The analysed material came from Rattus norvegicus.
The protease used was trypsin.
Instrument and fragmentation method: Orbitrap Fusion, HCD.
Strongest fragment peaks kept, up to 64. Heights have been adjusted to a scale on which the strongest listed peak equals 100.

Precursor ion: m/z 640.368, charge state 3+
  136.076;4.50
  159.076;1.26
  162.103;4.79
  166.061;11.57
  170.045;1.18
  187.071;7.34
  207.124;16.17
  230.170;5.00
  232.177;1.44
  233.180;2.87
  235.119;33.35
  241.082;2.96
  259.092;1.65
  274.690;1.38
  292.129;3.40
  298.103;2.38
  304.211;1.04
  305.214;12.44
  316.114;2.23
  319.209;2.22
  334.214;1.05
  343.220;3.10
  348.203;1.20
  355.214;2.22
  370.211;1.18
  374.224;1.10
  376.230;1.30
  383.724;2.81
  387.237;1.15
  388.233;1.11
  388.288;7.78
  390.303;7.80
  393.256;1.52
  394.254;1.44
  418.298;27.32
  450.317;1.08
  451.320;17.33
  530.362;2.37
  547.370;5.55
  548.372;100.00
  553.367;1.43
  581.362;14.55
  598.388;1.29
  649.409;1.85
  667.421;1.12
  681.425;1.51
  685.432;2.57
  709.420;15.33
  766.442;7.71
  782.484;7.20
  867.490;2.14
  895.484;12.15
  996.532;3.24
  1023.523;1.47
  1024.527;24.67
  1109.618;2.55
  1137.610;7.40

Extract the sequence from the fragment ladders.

The precursor ion (m/z 640.368, charge 3+) has a neutral mass of 1918.082 Da.

The y series goes from the C-terminus, and its starting value is water plus a proton (19.018):
y1 451.320: +432.302 = K(+304.21)
y2 548.372: +97.052 = P
y3 685.432: +137.060 = H
y4 782.484: +97.052 = P
The whole peptide (MH+) lies 1136.61 above the last y ion, matching residues not identified by this step

Here is the b series, read from the N-terminus and starting from a proton (1.007):
b1 418.298: +417.291 = L/I with the terminal +304.21
b2 581.362: +163.064 = Y
b3 709.420: +128.058 = Q
b4 766.442: +57.022 = G
b5 895.484: +129.042 = E
b6 1024.527: +129.043 = E
b7 1137.610: +113.083 = L/I

It matches [TMTpro]-IYQGEELPHPK[TMTpro], which is 1918.081 Da by calculation. Telling L from I takes more than these masses.

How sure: near certain
Assigned peaks: 136.08 = immonium Y, 159.08 = internal GE-CO, 187.07 = internal GE, 207.12 = internal PH-CO, 235.12 = internal PH, 241.08 = internal EE-H2O, 259.09 = internal EE, 274.69 = y(2)++, 292.13 = internal YQ, 298.10 = internal GEE-H2O, 305.21 = tag ion, 316.11 = internal GEE, 343.22 = y(3)++, 348.20 = internal LPH, 390.30 = a(1)+, 418.30 = b(1)+, 451.32 = y(1)+, 530.36 = y(2)-H2O+, 548.37 = y(2)+, 553.37 = a(2)+, 581.36 = b(2)+, 667.42 = y(3)-H2O+, 681.43 = a(3)+, 685.43 = y(3)+, 709.42 = b(3)+, 766.44 = b(4)+, 782.48 = y(4)+, 867.49 = a(5)+, 895.48 = b(5)+, 996.53 = a(6)+, 1024.53 = b(6)+, 1109.62 = a(7)+, 1137.61 = b(7)+